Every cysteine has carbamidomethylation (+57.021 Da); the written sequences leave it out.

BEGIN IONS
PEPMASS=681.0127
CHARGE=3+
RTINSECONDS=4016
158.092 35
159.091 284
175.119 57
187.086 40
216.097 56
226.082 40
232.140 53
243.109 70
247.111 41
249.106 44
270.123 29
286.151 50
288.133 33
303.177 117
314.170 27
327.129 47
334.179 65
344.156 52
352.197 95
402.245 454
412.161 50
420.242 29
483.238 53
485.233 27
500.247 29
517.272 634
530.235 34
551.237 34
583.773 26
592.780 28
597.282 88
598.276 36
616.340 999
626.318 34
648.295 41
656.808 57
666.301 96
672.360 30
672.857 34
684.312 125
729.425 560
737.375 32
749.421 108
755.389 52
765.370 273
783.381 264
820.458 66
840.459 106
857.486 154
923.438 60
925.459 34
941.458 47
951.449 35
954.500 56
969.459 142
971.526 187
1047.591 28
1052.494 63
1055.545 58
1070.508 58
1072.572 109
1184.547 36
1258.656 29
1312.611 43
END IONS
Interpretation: LTHMNSVWTNQLVDVAGR
Confidence in the match: secure
PTMs: none
Formula: C88H141N27O27S
Calculated monoisotopic mass: 2040.0211 Da
Error: -2.4 ppm
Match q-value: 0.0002
From protein: TonB-dependent receptor, plug (PBR_0363, D8DY14)
Protein positions: 935-952
Order not shown by the fragments: L1-H3
Labelled peaks:
| m/z | ion |
|---|---|
| 158.092 | y1-17 |
| 159.091 | imm(W) |
| 175.119 | y1 |
| 216.097 | TN internal |
| 232.140 | y2 |
| 243.109 | NQ internal |
| 270.123 | WT-18 internal |
| 286.151 | y3-17 |
| 288.133 | WT internal |
| 303.177 | y3 |
| 314.170 | VDV internal |
| 344.156 | TNQ internal |
| 352.197 | b3 |
| 402.245 | y4 |
| 420.242 | y8-18^2 |
| 483.238 | b4 |
| 485.233 | b8^2 |
| 500.247 | y5-17 |
| 517.272 | y5 |
| 530.235 | WTNQ internal |
| 583.773 | b10-18^2 |
| 592.780 | b10^2 |
| 597.282 | b5 |
| 616.340 | y6 |
| 648.295 | b11-17^2 |
| 656.808 | b11^2 |
| 666.301 | b6-18 |
| 684.312 | b6 |
| 729.425 | y7 |
| 755.389 | a7 |
| 765.370 | b7-18 |
| 783.381 | b7 |
| 840.459 | y8-17 |
| 857.486 | y8 |
| 941.458 | a8 |
| 951.449 | b8-18 |
| 954.500 | y9-17 |
| 969.459 | b8 |
| 971.526 | y9 |
| 1052.494 | b9-18 |
| 1055.545 | y10-17 |
| 1070.508 | b9 |
| 1072.572 | y10 |
| 1184.547 | b10 |
| 1258.656 | y11 |
| 1312.611 | b11 |

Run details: The material is from Segatella baroniae B14. Recorded for this sample: strain: B14; material: cells; medium: M2-B. The peptides come from proteins digested with trypsin. How were the spectra acquired? On Q Exactive HF, using HCD.